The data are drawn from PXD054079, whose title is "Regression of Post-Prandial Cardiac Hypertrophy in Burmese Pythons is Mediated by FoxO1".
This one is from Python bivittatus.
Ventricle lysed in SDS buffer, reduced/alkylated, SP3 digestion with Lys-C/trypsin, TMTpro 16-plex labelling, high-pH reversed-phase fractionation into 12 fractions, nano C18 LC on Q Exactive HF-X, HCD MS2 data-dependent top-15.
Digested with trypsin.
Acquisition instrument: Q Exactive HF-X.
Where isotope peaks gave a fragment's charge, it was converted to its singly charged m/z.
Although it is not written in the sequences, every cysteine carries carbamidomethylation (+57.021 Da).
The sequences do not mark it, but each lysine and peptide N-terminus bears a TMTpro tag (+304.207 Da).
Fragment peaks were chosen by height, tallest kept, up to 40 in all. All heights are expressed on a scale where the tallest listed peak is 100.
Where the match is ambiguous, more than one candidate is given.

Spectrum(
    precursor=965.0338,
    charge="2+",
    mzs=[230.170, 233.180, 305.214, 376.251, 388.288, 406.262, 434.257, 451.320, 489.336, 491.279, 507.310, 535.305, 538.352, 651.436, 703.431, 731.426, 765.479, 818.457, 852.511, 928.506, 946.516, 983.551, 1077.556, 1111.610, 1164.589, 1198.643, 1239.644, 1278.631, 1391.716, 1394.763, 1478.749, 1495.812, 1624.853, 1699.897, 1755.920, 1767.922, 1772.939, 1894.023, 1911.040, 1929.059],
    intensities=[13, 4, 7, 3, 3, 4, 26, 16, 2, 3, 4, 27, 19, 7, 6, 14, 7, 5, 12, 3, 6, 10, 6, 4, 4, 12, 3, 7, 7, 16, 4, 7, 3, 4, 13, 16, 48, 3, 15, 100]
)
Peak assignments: {"305.214": "intact tag", "406.262": "a1", "434.257": "b1", "451.320": "y1", "507.310": "a2", "535.305": "b2", "538.352": "y2", "651.436": "y3", "703.431": "a4", "731.426": "b4", "765.479": "y4", "818.457": "b5", "852.511": "y5", "928.506": "b6-H2O", "946.516": "b6", "983.551": "y6", "1077.556": "b7", "1111.610": "y7", "1164.589": "b8", "1198.643": "y8", "1278.631": "b9", "1391.716": "b10", "1394.763": "y10", "1478.749": "b11", "1495.812": "y11", "1929.059": "prec"}
Top candidate: ETPVSQMSNLSK (0.99)
Mods: only the fixed ones; Molecular formula: C70[13C]14H143N17[15N]4O27S; Theoretical neutral mass: 1928.0534 Da; Intensity explained: 72%; Bonds covered: 10 of 11; Species: Python bivittatus; Observed mass: 1928.053 Da